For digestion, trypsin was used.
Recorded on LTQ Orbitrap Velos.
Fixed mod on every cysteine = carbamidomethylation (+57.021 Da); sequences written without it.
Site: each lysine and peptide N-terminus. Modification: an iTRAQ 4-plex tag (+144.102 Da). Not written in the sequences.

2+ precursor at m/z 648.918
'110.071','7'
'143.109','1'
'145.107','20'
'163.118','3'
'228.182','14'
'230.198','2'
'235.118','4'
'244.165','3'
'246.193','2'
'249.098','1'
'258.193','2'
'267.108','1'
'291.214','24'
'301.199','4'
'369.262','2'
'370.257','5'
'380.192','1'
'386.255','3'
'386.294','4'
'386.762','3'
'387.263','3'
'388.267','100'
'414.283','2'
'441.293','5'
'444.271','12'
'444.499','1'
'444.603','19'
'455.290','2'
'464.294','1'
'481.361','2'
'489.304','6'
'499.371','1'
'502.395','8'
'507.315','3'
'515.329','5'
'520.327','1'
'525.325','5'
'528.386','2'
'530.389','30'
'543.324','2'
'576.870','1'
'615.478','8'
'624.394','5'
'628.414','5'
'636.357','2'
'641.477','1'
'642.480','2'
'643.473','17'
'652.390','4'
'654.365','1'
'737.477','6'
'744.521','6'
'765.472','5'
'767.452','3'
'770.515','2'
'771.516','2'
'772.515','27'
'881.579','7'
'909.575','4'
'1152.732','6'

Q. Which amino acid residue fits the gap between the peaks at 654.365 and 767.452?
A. The step is 113.087; leucine or isoleucine (L/I) has residue mass 113.084 and matches it.

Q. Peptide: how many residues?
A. The peptide has 7 residues.

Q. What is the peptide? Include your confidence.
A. LKLEHPK
Estimated confidence: 0.99

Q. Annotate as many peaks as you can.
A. 291.214 (y1) | 388.267 (y2) | 525.325 (y3) | 654.365 (y4) | 767.452 (y5) | 520.327 (y6 2+) | 258.193 (b1) | 530.389 (b2) | 643.473 (b3) | 772.515 (b4) | 386.762 (b4 2+) | 909.575 (b5) | 455.290 (b5 2+) | 370.257 (y2-H2O) | 507.315 (y3-H2O) | 636.357 (y4-H2O) | 230.198 (a1) | 502.395 (a2) | 615.478 (a3) | 744.521 (a4) | 881.579 (a5) | 235.118 (internal-HP) | 249.098 (internal-EH-H2O) | 267.108 (internal-EH) | 380.192 (internal-LEH) | 515.329 (internal-KLE) | 652.390 (internal-KLEH) | 110.071 (imm H) | 145.107 (whole tag)

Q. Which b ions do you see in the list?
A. b1, b2, b3, b4 and b5.

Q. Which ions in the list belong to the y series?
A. y1, y2, y3, y4, y5 and y6.

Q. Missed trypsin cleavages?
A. Yes; the enzyme missed 1, after K2.